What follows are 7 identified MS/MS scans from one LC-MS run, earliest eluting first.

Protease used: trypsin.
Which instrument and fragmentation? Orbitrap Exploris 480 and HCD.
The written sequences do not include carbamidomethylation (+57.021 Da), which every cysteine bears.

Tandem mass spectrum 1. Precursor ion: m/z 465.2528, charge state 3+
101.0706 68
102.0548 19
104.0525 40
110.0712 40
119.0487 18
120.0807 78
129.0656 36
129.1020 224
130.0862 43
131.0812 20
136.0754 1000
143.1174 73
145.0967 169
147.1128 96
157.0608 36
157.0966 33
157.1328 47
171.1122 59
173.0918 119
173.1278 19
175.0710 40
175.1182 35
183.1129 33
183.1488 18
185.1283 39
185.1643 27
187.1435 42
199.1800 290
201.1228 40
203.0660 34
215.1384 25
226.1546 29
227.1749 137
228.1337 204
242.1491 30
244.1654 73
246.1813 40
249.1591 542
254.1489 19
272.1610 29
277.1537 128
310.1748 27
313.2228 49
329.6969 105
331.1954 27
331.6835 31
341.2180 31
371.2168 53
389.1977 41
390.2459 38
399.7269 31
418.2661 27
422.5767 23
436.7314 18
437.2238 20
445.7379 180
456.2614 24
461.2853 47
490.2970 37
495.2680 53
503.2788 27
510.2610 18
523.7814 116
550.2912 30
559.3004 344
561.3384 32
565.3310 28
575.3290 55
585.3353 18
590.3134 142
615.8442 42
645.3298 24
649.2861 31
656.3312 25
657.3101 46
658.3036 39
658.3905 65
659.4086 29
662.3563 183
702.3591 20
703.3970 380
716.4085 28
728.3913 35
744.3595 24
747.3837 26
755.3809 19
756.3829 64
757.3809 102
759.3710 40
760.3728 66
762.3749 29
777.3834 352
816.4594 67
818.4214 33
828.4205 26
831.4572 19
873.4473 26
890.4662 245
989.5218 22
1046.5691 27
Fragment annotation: y1 = 147.1128; y3 = 390.2459; y4 = 461.2853; y5 = 575.3290; y6 = 662.3563; y6++ = 331.6835; y7 = 777.3834; y7++ = 389.1977; y8 = 890.4662; y8++ = 445.7379; y9 = 989.5218; y9++ = 495.2680; y10 = 1046.5691; y10++ = 523.7814; y11++ = 559.3004; y12++ = 615.8442; b2 = 277.1537; y1-H2O = 129.1020; y1-NH3 = 130.0862; y6-NH3 = 645.3298; y7-H2O = 759.3710; y8-NH3 = 873.4473; y8-H2O++ = 436.7314; y8-NH3++ = 437.2238; y11-H2O++ = 550.2912; a2 = 249.1591; AG-CO internal = 101.0706; AG internal = 129.0656; GV internal = 157.0966; LA-CO internal = 157.1328; DS-CO internal = 175.0710; LA internal = 185.1283; DS internal = 203.0660; AGV internal = 228.1337; LAG internal = 242.1491; LAGV internal = 341.2180; Imm-Y = 136.0754
Peptide call: YLAGVLDSNASRK - 0.99
Probably mixed in: LGTPAITTR [z=2] - b2 = 171.1122; y1 = 175.1182; b3 = 272.1610; y4 = 490.2970; y5 = 561.3384; y6 = 658.3905; y8 = 816.4594

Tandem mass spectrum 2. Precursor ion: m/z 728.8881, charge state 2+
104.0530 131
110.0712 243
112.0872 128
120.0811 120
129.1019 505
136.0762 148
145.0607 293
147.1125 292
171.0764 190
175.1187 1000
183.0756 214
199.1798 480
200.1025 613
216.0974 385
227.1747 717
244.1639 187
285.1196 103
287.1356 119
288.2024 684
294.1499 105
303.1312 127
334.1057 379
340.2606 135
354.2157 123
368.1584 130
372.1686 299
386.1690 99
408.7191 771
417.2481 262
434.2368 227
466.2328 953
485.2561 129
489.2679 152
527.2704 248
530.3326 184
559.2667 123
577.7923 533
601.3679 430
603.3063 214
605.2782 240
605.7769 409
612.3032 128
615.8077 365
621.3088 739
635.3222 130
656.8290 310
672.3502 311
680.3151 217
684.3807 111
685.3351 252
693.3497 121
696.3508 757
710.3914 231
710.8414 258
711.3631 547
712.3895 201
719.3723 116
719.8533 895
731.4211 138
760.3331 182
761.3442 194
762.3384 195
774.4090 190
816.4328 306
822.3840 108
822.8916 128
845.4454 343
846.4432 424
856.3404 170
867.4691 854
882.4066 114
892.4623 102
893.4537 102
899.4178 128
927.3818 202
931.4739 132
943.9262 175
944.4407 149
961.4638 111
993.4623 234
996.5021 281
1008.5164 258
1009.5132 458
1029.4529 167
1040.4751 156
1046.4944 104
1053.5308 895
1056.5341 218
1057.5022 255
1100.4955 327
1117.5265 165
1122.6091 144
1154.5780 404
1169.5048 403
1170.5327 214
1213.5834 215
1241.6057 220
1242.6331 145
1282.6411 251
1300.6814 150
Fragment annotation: y1 = 175.1187; y6 = 816.4328; y6++ = 408.7191; y7 = 931.4739; y7++ = 466.2328; y8 = 1046.4944; y9 = 1117.5265; y9++ = 559.2667; y10++ = 615.8077; y11++ = 672.3502; b2 = 227.1747; b3 = 340.2606; y5-H2O = 684.3807; y8-NH3 = 1029.4529; y9-NH3 = 1100.4955; y10-NH3 = 1213.5834; a2 = 199.1798; Imm-R-NH3 = 112.0872
Peptide call: ILIADDNEEIRR - 0.99

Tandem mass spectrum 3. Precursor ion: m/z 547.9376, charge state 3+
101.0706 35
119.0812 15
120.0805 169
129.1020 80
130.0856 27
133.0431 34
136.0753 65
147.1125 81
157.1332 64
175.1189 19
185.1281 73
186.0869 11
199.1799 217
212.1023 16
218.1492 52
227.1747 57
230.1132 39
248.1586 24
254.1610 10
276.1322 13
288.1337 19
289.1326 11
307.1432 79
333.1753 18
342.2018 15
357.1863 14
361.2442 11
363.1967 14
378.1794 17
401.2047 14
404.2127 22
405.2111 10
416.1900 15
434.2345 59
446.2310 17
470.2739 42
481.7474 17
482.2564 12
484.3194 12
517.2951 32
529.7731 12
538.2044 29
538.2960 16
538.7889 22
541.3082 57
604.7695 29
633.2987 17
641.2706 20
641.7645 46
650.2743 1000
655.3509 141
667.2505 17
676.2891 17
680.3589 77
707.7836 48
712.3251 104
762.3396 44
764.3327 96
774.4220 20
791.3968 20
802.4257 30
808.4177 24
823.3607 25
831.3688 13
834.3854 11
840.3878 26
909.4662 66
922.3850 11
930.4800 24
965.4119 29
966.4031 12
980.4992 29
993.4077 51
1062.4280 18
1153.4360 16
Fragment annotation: y1 = 175.1189; y3 = 363.1967; y4 = 434.2345; y6 = 712.3251; y7 = 840.3878; b3 = 357.1863; b4 = 470.2739; b5 = 541.3082; b6 = 655.3509; b7 = 802.4257; b8 = 930.4800; y7-NH3 = 823.3607; a7 = 774.4220; Imm-Q = 101.0706; Imm-F = 120.0805; Imm-Y = 136.0753
Peptide call: RAEIANFQYDASTR - 0.99

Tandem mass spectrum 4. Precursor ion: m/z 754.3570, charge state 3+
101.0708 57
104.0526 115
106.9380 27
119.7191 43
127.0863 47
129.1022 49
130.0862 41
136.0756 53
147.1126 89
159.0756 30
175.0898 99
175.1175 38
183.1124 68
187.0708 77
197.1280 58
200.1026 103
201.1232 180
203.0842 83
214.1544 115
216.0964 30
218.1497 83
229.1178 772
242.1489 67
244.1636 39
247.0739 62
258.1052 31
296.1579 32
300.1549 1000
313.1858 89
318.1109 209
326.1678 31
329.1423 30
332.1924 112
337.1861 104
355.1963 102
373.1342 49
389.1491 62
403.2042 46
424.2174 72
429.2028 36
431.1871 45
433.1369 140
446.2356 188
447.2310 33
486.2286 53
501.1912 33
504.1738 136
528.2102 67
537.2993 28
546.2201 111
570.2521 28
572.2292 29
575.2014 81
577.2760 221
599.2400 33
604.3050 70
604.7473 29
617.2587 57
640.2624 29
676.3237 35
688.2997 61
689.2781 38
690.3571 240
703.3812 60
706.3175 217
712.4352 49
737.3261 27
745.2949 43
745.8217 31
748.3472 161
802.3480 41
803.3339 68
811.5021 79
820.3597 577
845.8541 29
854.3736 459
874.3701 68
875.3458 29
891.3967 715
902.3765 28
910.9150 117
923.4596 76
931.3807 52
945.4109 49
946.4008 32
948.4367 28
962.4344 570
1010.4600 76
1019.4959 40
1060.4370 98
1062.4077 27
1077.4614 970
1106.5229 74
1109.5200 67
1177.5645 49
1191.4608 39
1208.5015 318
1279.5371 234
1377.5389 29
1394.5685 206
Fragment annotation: y1 = 175.1175; y8 = 1019.4959; y9 = 1106.5229; y10 = 1177.5645; y15++ = 854.3736; y16++ = 910.9150; y18++ = 1010.4600; b2 = 242.1489; b3 = 313.1858; y15-NH3++ = 845.8541; b3-NH3 = 296.1579; b4-NH3 = 424.2174; b5-NH3 = 537.2993; a1 = 101.0708; a2 = 214.1544
Peptide call: QLAQLPDSCAASADCLEKQR - 0.90
Probably mixed in: IDAMDAANEMNNAK [z=2] - y1 = 147.1126; y2 = 218.1497; b2 = 229.1178; b3 = 300.1549; y3 = 332.1924; y4 = 446.2356; b5 = 546.2201; y5 = 577.2760; b6 = 617.2587; b7 = 688.2997; y6 = 706.3175; y7 = 820.3597; y8 = 891.3967; b9 = 931.3807; y9 = 962.4344; y10 = 1077.4614; y11 = 1208.5015; y12 = 1279.5371; y13 = 1394.5685

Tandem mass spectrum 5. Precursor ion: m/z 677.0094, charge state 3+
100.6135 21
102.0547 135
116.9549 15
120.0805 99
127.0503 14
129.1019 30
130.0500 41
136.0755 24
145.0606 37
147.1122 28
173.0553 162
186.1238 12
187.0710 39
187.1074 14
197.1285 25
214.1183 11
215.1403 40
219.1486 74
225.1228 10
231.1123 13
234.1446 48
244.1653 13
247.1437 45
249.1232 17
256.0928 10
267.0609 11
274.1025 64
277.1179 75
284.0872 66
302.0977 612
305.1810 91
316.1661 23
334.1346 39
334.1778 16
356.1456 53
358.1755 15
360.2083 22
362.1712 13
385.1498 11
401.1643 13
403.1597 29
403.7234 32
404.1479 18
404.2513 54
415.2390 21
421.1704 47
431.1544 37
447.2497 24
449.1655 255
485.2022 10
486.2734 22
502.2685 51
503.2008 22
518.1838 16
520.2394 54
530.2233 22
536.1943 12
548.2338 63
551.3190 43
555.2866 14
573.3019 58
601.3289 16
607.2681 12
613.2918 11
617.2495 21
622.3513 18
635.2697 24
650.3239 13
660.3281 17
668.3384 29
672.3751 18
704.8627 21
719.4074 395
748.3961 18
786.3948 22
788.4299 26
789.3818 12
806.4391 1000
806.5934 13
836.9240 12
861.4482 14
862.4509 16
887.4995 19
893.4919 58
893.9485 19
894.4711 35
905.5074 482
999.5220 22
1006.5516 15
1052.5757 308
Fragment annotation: y1 = 147.1122; y2 = 244.1653; y7 = 893.4919; y7++ = 447.2497; y11++ = 704.8627; y12++ = 786.3948; y13++ = 836.9240; y14++ = 893.9485; y1-H2O = 129.1019; b2-H2O = 225.1228; a1 = 102.0547; a2 = 215.1403; Imm-F = 120.0805; Imm-Y = 136.0755
Peptide call: ELNTYCEILPYNKFPK - 0.90
Probably mixed in: DGEFVSPAFVASK [z=2] - b2 = 173.0553; y2 = 234.1446; b3 = 302.0977; y3 = 305.1810; y4 = 404.2513; b4 = 449.1655; b5 = 548.2338; y5 = 551.3190; y6 = 622.3513; b6 = 635.2697; y7 = 719.4074; y8 = 806.4391; y9 = 905.5074; y10 = 1052.5757

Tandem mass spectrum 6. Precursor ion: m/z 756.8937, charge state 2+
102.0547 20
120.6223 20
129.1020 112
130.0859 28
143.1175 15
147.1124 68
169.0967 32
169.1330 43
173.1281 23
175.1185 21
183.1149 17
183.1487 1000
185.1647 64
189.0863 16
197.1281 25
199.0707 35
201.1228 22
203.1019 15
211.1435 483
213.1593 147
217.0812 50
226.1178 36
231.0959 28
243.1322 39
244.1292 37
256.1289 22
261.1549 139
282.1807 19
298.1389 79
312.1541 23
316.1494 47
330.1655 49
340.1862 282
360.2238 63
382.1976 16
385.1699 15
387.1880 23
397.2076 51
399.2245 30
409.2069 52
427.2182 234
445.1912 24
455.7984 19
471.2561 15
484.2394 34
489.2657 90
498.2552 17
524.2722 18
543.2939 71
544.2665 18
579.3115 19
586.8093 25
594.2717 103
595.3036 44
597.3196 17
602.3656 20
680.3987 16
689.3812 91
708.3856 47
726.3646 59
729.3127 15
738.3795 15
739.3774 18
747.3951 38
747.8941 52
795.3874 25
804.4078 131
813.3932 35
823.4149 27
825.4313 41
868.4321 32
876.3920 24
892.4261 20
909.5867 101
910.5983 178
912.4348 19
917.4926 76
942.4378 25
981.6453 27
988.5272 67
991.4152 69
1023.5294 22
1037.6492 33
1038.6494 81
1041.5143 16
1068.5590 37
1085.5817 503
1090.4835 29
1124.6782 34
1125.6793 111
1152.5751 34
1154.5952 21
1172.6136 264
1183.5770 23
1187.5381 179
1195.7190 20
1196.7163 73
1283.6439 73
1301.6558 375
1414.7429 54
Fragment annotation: y1 = 147.1124; y7 = 876.3920; y8 = 991.4152; y9 = 1090.4835; y10 = 1187.5381; y10++ = 594.2717; b2 = 213.1593; y1-H2O = 129.1020; y1-NH3 = 130.0859; a2 = 185.1647
Peptide call: VLIPVDFSNYSMK - 0.90
Probably mixed in: DTVASGAPINAILLR [z=2] - y1 = 175.1185; b2 = 217.0812; b3 = 316.1494; b4 = 387.1880; y8 = 909.5867; y10 = 1037.6492; y11 = 1124.6782; y12 = 1195.7190

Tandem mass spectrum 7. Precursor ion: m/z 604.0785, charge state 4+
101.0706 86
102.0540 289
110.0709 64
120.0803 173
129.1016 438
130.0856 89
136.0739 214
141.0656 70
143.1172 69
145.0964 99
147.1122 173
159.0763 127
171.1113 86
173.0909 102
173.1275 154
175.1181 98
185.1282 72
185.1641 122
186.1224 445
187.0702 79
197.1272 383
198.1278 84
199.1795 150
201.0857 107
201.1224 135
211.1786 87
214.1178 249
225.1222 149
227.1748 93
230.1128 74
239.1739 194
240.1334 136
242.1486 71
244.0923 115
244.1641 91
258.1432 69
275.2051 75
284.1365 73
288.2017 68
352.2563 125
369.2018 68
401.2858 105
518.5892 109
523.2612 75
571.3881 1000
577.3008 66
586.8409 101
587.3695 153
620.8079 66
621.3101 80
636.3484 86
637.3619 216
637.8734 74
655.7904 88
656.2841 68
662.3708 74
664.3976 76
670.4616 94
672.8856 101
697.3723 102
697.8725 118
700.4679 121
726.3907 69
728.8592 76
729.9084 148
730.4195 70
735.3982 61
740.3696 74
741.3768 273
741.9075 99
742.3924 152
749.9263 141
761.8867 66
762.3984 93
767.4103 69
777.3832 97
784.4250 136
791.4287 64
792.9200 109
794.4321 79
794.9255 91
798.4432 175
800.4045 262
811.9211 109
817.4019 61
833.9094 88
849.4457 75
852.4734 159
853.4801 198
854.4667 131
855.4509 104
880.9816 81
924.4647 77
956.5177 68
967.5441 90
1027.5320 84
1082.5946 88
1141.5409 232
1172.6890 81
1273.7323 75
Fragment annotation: y1 = 147.1122; y2 = 275.2051; y6 = 700.4679; y10 = 1172.6890; y10++ = 586.8409; y11 = 1273.7323; y11++ = 637.3619; y12++ = 672.8856; y13++ = 729.9084; y14++ = 794.4321; b2 = 258.1432; b11++ = 621.3101; y1-H2O = 129.1016; y1-NH3 = 130.0856; b2-H2O = 240.1334; b4-H2O = 523.2612; b5-H2O = 636.3484; b6-H2O++ = 369.2018; a1 = 102.0540; Imm-Q = 101.0706
Peptide call: EKPWITAENATTEELIAQIKK - 0.90
Probably mixed in: KLLDQGEAGDNVGLLLR [z=3] - y1 = 175.1181; y2 = 288.2017; y3 = 401.2858; y5 = 571.3881; y6 = 670.4616; b8 = 855.4509; b11 = 1141.5409